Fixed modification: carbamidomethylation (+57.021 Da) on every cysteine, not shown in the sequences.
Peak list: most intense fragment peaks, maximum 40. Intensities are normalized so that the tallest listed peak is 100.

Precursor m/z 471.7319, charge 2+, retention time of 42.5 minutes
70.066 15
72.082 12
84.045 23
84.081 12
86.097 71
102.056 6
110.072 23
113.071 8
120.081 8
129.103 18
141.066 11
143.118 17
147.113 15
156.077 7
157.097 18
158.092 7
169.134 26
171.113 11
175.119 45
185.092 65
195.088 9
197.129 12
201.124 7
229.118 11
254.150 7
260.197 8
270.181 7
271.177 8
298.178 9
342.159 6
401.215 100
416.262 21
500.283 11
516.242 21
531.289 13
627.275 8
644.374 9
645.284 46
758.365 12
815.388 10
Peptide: [Delta:H(2)C(2)]-TGLEDPER
ID confidence: 0.85
Alternatives: none
Explained intensity: 65%
Taxon: Mus musculus
Residues whose order the peaks leave open: P6-E7
Ion assignments: y1 at 175.119 | y3 at 401.215 | y4 at 516.242 | y5 at 645.284 | y6 at 758.365 | y7 at 815.388 | b2 at 185.092 | b3 at 298.178 | y1-17 at 158.092 | y5-18 at 627.275 | a2 at 157.097 | a3 at 270.181 | internal GL-28 at 143.118 | internal GL at 171.113 | Imm-P at 70.066 | Imm-E-18 at 84.045 | Imm-L/I at 86.097 | Imm-E at 102.056

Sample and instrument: Source organism: Mus musculus. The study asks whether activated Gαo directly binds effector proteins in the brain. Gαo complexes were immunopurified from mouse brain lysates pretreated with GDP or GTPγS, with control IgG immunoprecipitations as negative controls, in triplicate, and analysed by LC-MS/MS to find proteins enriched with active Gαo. Recorded for this sample: material: whole brain lysate immunoprecipitate; treatment: anti-Gαo IP, GDP; dose: 100 µM nucleotide; extract: gel plug in-gel tryptic digest. The proteins underwent trypsin digestion. MS/MS on Q Exactive Plus, fragmentation by HCD.